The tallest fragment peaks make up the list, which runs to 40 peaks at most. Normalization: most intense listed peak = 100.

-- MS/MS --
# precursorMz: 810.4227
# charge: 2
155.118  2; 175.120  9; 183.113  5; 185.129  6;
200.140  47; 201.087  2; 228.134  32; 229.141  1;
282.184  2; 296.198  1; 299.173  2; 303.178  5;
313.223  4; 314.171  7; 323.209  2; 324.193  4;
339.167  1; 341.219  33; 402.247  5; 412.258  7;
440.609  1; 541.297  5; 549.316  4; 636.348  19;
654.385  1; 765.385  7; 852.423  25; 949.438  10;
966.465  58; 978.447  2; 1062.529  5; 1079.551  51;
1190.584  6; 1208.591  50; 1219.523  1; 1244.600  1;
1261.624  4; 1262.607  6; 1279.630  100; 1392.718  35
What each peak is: y1 +R 175.120; y2 +Q 303.178; y3 +V 402.247; y4 +F 549.316; y5 +S 636.348; y6 +E 765.385; y7 +S 852.423; y8 +N 966.465; y9 +L 1079.551; y10 +E 1208.591; y11 +A 1279.630; y12 +L 1392.718; b2 +NL 228.134; b3 +L 341.219; b4 +A 412.258; b5 +E 541.297; b6 +L 654.385; y8-NH3 949.438; y9-NH3 1062.529; y10-H2O 1190.584; y11-H2O 1261.624; y11-NH3 1262.607; b3-H2O 323.209; b3-NH3 324.193; a2 200.140; a3 313.223; internal LA 185.129; internal AE 201.087; internal LAE 314.171
Top candidate: NLLAELNSESFVQR (secure, 99%)
Mods: none | Formula: C70H114N20O24 | Intensity explained: 96% | Bond coverage: 12 of 13 | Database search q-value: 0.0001 | Precursor neutral mass: 1618.831 Da

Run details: The study's record names Spodoptera frugiperda and Trichoplusia ni. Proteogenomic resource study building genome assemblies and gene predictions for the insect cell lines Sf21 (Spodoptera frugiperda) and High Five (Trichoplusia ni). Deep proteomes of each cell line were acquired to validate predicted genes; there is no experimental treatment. Sample details: strain: High Five; material: cells; extract: tryptic peptides, high pH reversed-phase prefractionated; method: MaxQuant Andromeda peak list, HCD FTMS. Peptides were produced with trypsin as the protease. Where isotope peaks gave a fragment's charge, it was converted to its singly charged m/z.